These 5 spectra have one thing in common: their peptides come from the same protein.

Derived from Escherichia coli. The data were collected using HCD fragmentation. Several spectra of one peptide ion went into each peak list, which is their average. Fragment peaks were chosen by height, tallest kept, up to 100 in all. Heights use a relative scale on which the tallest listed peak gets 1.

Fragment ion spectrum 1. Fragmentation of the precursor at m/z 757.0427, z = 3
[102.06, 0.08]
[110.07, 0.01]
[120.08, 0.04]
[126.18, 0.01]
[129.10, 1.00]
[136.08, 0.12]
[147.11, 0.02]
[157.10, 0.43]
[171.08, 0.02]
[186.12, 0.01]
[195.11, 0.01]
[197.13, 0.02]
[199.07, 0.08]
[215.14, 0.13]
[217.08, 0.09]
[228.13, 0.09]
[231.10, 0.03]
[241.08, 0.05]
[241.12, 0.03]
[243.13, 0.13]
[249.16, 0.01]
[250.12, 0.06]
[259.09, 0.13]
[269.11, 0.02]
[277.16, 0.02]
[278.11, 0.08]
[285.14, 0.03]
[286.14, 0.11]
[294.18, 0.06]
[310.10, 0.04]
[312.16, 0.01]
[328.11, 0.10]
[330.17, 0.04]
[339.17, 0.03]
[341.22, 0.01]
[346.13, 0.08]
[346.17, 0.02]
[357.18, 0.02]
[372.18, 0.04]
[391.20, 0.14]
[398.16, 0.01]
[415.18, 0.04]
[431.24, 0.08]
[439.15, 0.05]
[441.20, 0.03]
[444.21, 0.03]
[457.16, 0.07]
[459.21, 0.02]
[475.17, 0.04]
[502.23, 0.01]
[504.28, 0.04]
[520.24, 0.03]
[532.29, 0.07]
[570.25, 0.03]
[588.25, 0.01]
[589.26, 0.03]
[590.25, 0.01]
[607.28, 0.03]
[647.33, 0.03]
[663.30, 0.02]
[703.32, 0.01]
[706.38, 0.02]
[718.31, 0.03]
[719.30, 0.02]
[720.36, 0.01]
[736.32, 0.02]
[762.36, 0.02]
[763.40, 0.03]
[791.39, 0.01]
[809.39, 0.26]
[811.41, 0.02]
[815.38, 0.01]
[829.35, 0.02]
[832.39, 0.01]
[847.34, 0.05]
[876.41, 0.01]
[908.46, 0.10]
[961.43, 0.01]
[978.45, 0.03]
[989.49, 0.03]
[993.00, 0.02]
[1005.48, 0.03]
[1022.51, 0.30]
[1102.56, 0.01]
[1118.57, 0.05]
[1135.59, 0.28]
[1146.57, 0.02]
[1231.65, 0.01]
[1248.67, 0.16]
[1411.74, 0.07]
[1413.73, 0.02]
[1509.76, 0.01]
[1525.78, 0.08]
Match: [Carbamyl]-IEESEINYLLNVYNTHFK
Est. probability: 0.99
Marked peaks:
102.06: imm. E
110.07: imm. H
120.08: imm. F
129.10: a(1)
136.08: imm. Y
147.11: y(1)
157.10: b(1)
199.07: internal ES-H2O
215.14: internal EI-CO
217.08: internal ES
228.13: internal IN
231.10: internal EE-CO
241.08: internal EE-H2O
243.13: internal EI
250.12: internal NY-CO
259.09: internal EE
277.16: y(2)-NH3
278.11: internal NY
285.14: internal HF
286.14: b(2)
294.18: y(2)
312.16: internal SEI-H2O
328.11: internal EES-H2O
330.17: internal SEI
339.17: internal EIN-H2O
341.22: internal LLN
346.13: internal EES
357.18: internal EIN
391.20: internal INY
415.18: b(3)
431.24: y(3)
444.21: internal SEIN
459.21: internal ESEI
475.17: internal EESE
504.28: internal INYL
520.24: internal EINY
532.29: y(4)
706.38: y(11)++
763.40: y(12)++
791.39: y(6)-H2O
809.39: y(6)
908.46: y(7)
1005.48: y(8)-NH3
1022.51: y(8)
1118.57: y(9)-NH3
1135.59: y(9)
1231.65: y(10)-NH3
1248.67: y(10)
1411.74: y(11)
1525.78: y(12)

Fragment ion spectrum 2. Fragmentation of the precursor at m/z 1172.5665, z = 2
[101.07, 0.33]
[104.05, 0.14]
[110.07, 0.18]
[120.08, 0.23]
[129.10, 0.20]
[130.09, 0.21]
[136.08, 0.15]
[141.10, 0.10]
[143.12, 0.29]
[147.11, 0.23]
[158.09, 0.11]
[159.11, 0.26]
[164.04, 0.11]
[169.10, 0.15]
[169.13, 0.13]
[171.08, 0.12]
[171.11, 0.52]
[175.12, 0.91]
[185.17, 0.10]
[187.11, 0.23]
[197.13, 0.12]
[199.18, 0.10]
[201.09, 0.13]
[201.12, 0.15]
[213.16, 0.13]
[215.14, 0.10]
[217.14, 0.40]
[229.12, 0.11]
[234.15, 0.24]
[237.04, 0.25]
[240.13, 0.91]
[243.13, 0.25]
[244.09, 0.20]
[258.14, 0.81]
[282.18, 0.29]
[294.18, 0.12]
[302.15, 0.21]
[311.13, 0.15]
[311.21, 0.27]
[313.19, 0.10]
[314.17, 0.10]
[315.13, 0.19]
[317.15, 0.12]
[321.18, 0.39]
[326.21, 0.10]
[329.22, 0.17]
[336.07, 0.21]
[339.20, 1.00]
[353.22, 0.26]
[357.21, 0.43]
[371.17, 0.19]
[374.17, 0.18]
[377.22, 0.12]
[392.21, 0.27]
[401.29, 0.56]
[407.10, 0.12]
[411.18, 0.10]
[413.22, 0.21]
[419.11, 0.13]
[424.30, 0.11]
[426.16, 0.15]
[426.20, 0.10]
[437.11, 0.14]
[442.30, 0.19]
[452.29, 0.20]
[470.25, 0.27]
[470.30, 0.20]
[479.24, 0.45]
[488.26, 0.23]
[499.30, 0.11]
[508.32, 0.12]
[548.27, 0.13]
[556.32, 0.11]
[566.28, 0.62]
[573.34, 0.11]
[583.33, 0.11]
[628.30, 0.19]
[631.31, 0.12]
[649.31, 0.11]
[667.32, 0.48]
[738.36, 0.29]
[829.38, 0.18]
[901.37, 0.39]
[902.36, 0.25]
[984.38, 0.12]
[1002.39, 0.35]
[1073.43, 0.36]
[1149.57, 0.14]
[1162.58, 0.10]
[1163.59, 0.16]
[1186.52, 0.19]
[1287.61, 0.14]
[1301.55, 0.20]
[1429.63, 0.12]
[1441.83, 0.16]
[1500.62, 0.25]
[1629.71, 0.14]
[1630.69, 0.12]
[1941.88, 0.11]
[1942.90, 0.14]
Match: GLSVLMLEAQDLAC[Hex]ATSSASSK
Est. probability: 0.99
Marked peaks:
101.07: imm. Q
104.05: imm. M
129.10: y(1)-H2O
130.09: y(1)-NH3
143.12: a(2)
147.11: y(1)
171.11: b(2)
234.15: y(2)
240.13: b(3)-H2O
258.14: b(3)
314.17: internal LEA
315.13: internal AQD
321.18: y(3)
329.22: a(4)
339.20: b(4)-H2O
357.21: b(4)
374.17: internal MLE
392.21: y(4)
442.30: a(5)
452.29: b(5)-H2O
470.30: b(5)
479.24: y(5)
548.27: y(6)-H2O
566.28: y(6)
583.33: b(6)-H2O
649.31: y(7)-H2O
667.32: y(7)
738.36: y(8)

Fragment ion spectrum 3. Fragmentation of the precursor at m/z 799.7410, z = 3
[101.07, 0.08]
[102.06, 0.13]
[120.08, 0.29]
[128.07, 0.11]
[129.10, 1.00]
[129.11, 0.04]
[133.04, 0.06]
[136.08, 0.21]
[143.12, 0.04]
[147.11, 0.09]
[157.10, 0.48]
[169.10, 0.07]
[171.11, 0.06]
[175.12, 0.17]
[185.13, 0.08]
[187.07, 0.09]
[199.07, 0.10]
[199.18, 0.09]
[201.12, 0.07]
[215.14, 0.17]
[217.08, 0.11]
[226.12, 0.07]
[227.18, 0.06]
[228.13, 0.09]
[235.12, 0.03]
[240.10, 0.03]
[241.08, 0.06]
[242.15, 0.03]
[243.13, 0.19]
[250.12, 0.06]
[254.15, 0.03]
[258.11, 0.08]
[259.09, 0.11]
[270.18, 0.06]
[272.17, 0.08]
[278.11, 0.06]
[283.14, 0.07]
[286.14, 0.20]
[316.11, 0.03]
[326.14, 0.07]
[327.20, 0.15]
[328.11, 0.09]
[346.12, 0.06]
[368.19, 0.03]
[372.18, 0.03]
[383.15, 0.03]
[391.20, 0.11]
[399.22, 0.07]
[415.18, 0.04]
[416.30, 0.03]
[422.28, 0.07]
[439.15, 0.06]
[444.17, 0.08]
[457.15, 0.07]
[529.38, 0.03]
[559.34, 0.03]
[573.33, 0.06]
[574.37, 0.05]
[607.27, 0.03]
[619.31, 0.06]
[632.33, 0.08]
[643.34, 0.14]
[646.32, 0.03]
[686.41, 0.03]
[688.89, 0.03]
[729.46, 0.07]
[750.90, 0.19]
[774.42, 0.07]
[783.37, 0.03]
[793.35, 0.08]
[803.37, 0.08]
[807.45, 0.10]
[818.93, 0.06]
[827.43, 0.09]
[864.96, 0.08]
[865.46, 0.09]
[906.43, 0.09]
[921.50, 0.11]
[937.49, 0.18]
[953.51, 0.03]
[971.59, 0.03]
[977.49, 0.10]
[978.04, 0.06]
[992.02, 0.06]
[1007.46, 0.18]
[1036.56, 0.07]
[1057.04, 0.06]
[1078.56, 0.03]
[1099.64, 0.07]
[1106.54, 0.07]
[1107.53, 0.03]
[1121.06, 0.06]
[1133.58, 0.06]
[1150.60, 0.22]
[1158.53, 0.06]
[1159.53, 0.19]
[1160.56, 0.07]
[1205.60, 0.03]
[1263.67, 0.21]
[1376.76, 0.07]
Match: [Carbamyl]-IEESEINYLLNVYNTHFKK
Est. probability: 0.99
Marked peaks:
102.06: imm. E
120.08: imm. F
129.10: a(1)
136.08: imm. Y
147.11: y(1)
157.10: b(1)
286.14: b(2)
327.20: internal LNV
328.11: internal EES-H2O
346.12: internal EES
391.20: internal INY
415.18: b(3)
422.28: y(3)
559.34: y(4)
688.89: y(11)++
774.42: y(6)
818.93: y(13)-NH3++
827.43: y(13)++
937.49: y(7)
992.02: y(16)++
1036.56: y(8)
1121.06: y(18)++
1133.58: y(9)-NH3
1150.60: y(9)
1263.67: y(10)
1376.76: y(11)

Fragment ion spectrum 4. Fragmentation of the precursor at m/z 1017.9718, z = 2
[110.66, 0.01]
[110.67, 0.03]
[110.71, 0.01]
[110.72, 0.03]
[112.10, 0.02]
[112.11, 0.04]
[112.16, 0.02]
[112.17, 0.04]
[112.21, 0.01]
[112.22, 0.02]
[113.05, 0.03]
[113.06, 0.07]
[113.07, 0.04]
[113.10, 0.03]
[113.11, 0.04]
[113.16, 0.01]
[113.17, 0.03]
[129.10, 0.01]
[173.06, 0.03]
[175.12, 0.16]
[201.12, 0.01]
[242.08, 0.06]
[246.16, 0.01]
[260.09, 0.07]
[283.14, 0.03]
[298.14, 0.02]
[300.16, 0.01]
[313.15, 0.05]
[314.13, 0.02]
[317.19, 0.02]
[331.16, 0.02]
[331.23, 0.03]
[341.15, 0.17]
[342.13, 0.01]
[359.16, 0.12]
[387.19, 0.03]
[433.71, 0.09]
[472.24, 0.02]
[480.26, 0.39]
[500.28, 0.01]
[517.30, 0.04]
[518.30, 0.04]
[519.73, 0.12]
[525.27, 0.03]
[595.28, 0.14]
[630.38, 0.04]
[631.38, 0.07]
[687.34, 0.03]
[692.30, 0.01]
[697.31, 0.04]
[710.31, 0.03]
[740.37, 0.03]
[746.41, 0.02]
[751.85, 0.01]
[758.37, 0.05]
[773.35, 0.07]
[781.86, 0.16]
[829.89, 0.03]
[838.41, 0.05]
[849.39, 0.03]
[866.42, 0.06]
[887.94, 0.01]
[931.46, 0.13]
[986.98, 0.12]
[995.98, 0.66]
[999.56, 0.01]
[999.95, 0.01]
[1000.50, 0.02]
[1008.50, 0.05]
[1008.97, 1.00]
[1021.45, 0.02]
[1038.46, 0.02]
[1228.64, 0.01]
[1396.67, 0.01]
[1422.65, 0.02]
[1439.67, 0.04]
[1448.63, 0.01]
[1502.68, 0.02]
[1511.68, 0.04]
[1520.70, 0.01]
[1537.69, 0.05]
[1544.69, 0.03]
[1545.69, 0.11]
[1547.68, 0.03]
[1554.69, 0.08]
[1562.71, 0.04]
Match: E[Carboxy]SVLPGGAIEGDRDDYAAR
Est. probability: 0.99
Marked peaks:
173.06: internal GD
175.12: y(1)
246.16: y(2)
283.14: internal PGGA
317.19: y(3)
342.13: b(3)-H2O
480.26: y(4)
519.73: y(9)++
525.27: internal PGGAIE
595.28: y(5)
692.30: y(6)-H2O
710.31: y(6)
773.35: y(15)-NH3++
781.86: y(15)++
829.89: y(16)-NH3++
838.41: y(16)++
849.39: y(7)-NH3
866.42: y(7)
887.94: y(17)++
931.46: y(18)++
1008.97: precursor-H2O++
1038.46: y(9)
1422.65: b(14)-H2O
1448.63: y(14)-NH3
1537.69: b(15)-H2O
1545.69: y(15)-NH3
1562.71: y(15)

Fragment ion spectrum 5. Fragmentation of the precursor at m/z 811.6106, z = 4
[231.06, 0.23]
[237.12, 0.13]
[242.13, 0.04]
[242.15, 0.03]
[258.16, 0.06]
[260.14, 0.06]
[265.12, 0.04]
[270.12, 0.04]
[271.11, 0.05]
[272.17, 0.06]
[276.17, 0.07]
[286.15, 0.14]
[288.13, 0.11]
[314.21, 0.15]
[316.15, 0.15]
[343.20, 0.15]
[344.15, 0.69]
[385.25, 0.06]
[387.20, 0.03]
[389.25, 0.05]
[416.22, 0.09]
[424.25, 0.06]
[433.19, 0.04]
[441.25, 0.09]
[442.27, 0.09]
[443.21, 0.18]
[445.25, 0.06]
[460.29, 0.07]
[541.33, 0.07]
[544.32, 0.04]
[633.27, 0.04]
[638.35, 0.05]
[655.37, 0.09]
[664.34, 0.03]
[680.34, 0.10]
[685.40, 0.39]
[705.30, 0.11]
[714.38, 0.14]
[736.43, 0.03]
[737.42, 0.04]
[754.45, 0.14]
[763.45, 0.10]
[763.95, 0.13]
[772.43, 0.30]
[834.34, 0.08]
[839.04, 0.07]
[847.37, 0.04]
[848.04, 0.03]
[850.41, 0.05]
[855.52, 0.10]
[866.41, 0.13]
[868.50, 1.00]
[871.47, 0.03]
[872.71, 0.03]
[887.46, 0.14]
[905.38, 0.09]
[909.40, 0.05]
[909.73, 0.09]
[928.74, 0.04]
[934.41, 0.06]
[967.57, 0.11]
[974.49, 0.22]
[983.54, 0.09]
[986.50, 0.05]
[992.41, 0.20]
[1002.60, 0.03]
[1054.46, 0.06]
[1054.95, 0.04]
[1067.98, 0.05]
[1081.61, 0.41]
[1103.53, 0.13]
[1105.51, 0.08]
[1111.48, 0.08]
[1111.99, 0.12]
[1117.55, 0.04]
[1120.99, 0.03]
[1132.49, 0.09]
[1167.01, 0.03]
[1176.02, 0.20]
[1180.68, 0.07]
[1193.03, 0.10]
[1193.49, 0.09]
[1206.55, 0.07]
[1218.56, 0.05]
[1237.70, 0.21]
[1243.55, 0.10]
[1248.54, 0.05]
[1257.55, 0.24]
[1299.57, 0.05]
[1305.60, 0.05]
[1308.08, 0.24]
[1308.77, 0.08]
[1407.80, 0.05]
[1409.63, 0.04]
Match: DDIVWTYSGVRPLC[Glutathione]DDESDSPQAITR
Est. probability: 0.99
Marked peaks:
231.06: b(2)
237.12: internal TY-CO
258.16: y(2)-H2O
260.14: internal WT-CO
265.12: internal TY
270.12: internal WT-H2O
276.17: y(2)
286.15: internal VW
288.13: internal WT
316.15: a(3)
343.20: y(6)++
344.15: b(3)
387.20: internal VWT
389.25: y(3)
443.21: b(4)
460.29: y(4)
685.40: y(6)
772.43: y(7)
887.46: y(8)
934.41: y(22)+++
974.49: y(9)
1054.46: y(16)++
1054.95: y(16)++ isotope
1103.53: y(10)
1132.49: y(18)++
1167.01: y(19)-H2O++
1176.02: y(19)++
1218.56: y(11)
1248.54: y(20)-H2O++
1257.55: y(20)++
1299.57: y(21)-NH3++
1308.08: y(21)++

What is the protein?
Aerobic glycerol-3-phosphate dehydrogenase (glpD, P13035).

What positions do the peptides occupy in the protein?
GLSVLMLEAQDLACATSSASSK (26-47), IEESEINYLLNVYNTHFK (284-301), IEESEINYLLNVYNTHFKK (284-302), DDIVWTYSGVRPLCDDESDSPQAITR (307-332), ESVLPGGAIEGDRDDYAAR (383-401).

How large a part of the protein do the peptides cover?
86/501 residues (17%).